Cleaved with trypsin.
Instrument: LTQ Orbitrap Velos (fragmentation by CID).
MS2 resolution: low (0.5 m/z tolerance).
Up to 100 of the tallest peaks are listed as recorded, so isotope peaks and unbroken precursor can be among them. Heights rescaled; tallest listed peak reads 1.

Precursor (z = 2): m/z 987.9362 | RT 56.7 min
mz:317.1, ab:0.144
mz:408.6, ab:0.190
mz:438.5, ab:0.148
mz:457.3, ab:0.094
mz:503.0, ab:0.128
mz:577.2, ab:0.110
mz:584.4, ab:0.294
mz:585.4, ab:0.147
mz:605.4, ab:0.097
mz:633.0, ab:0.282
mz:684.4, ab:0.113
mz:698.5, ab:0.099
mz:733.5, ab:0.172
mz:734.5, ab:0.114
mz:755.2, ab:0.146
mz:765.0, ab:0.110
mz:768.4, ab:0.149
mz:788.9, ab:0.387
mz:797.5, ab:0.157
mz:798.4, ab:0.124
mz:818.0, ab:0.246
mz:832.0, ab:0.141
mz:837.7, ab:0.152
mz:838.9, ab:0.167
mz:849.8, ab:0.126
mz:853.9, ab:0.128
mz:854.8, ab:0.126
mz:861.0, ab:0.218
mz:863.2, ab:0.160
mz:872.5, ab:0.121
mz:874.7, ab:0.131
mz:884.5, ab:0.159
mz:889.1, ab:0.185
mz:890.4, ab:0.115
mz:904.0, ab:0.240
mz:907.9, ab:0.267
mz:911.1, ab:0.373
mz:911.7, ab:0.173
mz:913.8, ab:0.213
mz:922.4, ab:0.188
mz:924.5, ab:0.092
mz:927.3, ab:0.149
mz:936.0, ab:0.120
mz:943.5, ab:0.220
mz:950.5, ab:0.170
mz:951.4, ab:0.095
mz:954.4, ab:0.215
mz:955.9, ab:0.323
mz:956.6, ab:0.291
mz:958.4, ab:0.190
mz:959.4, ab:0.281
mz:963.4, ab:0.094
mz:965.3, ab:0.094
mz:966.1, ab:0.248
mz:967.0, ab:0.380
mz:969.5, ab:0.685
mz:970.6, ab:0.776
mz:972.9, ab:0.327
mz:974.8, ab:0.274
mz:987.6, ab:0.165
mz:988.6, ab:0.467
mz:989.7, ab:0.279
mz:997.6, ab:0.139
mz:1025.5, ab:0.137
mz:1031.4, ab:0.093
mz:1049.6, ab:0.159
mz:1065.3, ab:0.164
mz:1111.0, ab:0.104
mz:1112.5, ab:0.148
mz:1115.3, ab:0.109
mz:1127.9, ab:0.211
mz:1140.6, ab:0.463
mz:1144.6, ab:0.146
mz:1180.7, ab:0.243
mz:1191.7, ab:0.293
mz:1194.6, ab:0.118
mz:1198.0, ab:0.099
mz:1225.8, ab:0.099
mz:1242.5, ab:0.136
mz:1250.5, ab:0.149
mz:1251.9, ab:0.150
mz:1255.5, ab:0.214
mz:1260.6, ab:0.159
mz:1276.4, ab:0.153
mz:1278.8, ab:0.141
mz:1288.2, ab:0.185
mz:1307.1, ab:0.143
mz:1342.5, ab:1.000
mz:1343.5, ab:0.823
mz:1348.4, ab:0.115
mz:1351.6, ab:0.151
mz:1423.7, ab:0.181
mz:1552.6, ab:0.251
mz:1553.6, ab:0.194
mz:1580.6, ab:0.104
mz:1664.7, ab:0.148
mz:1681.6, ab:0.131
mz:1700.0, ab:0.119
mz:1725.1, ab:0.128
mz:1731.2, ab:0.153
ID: YIENISDDDIM[+15.9949]NLEM[+15.9949]K
How sure: good, 90%
Lower-ranked matches: none
Modified residues: oxidation on M11 and oxidation on M15 | Elemental formula: C82H131N19O33S2 | Calculated monoisotopic mass: 1973.8598 Da | Mass error: -1.0 ppm | Intensity explained: 20% | Bond coverage: 8 of 15 | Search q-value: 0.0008
Fragment annotation:
503.0,b4-NH3
849.8,y14++
950.5,b8
951.4,b8 isotope
1025.5,y8
1065.3,b9
1140.6,y9
1255.5,y10
1342.5,y11
1343.5,y11 isotope
1552.6,b13
1553.6,b13 isotope
1664.7,b14-NH3
1681.6,b14